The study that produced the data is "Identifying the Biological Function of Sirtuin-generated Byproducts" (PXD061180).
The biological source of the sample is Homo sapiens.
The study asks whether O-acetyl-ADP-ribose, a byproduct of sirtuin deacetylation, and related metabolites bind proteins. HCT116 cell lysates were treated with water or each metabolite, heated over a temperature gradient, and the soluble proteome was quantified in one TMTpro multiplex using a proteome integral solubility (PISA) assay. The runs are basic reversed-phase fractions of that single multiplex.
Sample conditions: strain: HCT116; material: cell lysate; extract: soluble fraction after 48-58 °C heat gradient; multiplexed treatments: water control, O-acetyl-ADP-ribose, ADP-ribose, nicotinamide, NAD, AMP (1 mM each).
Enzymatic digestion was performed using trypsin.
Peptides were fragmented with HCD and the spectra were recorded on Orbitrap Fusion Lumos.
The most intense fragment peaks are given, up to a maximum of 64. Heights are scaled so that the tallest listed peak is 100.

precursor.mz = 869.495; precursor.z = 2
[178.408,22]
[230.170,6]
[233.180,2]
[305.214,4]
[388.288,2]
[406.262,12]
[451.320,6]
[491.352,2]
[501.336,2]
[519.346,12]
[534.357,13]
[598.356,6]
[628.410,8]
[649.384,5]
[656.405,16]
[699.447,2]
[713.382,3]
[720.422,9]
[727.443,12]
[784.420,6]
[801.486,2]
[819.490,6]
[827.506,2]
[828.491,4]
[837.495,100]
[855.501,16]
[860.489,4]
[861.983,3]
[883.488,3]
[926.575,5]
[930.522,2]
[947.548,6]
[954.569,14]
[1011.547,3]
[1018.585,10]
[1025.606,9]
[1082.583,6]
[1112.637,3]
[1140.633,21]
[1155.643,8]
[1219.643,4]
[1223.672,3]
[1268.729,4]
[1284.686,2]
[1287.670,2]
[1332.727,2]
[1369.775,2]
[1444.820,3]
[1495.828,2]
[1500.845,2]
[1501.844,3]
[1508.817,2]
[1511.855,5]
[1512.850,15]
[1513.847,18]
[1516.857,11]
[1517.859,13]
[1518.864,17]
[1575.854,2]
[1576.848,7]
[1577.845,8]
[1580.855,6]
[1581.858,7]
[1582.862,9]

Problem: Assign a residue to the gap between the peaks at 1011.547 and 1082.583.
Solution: Observed 71.036, residue mass 71.037, matched to alanine (A).

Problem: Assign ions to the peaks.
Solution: y1 +K[TMTpro] = 451.320; y2 +M[Oxidation] = 598.356; y3 +D = 713.382; y4 +A = 784.420; y5 +V = 883.488; y6 +Q = 1011.547; y7 +A = 1082.583; y8 +H = 1219.643; y9 +L = 1332.727; b1 +[TMTpro]-T = 406.262; b2 +L = 519.346; b3 +H = 656.405; b4 +A = 727.443; b5 +Q = 855.501; b6 +V = 954.569; b7 +A = 1025.606; b8 +D = 1140.633; b9 +M[Oxidation] = 1287.670; y2-CH4SO = 534.357; y3-CH4SO = 649.384; y4-CH4SO = 720.422; y5-CH4SO = 819.490; y6-CH4SO = 947.548; y7-CH4SO = 1018.585; y8-CH4SO = 1155.643; y9-CH4SO = 1268.729; b2-H2O = 501.336; b5-H2O = 837.495; b9-CH4SO = 1223.672; a2 = 491.352; a3 = 628.410; a4 = 699.447; a5 = 827.506; a6 = 926.575; a8 = 1112.637; p-H2O++ = 860.489; whole tag = 305.214

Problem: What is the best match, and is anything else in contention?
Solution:
* [TMTpro]-TLHAQVADM[Oxidation]K[TMTpro]: 0.99

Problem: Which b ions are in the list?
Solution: b1, b2, b3, b4, b5, b6, b7, b8 and b9.

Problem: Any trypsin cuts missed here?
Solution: No, none.